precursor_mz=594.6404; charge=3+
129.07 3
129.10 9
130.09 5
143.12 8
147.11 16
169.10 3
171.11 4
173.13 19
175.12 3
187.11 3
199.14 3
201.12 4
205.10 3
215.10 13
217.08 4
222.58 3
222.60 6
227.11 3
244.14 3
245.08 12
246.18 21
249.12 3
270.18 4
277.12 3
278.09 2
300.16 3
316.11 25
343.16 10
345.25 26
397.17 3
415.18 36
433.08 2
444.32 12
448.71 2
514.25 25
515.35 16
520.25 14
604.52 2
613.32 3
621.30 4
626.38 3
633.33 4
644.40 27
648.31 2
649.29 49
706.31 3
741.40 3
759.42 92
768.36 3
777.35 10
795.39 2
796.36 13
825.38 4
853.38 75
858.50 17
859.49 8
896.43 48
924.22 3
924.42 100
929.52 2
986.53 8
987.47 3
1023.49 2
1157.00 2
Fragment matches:
147.11	y1 +K
246.18	y2 +V
345.25	y3 +V
173.13	y3^2
444.32	y4 +V
515.35	y5 +A
644.40	y6 +E
759.42	y7 +D
858.50	y8 +V
929.52	y9 +A
244.14	b2 +SR
520.25	b4 +FE
649.29	b5 +E
796.36	b6 +F
853.38	b7 +G
924.42	b8 +A
1023.49	b9 +V
129.10	y1-H2O
130.09	y1-NH3
626.38	y6-H2O
227.11	b2-NH3
621.30	a5
768.36	a6
825.38	a7
896.43	a8
129.07	int. GA
143.12	int. AV-CO
171.11	int. AV
187.11	int. VD-CO
199.14	int. VV
205.10	int. FG
215.10	int. VD
217.08	int. DE-CO
245.08	int. DE
249.12	int. FE-CO
270.18	int. AVV
277.12	int. FE
300.16	int. EAV
316.11	int. DEA
343.16	int. GAVD
415.18	int. AVDE
Hits:
#1 SRFEEFGAVDEAVVVK | 99%
Molecular formula: C80H124N20O26
Calculated monoisotopic mass: 1780.8996 Da
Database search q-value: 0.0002
Source protein: RRM domain-containing protein (BJF96_g7814, A0A2J8BVR1)
Stretches of unproven order: S1-R2, F3-E4

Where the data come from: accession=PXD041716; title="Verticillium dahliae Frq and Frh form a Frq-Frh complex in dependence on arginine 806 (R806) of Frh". The sample comes from Verticillium dahliae JR2. Enzyme used for proteolysis: trypsin. MS used: Q Exactive HF. Note that fragments of known charge are reported as if singly charged.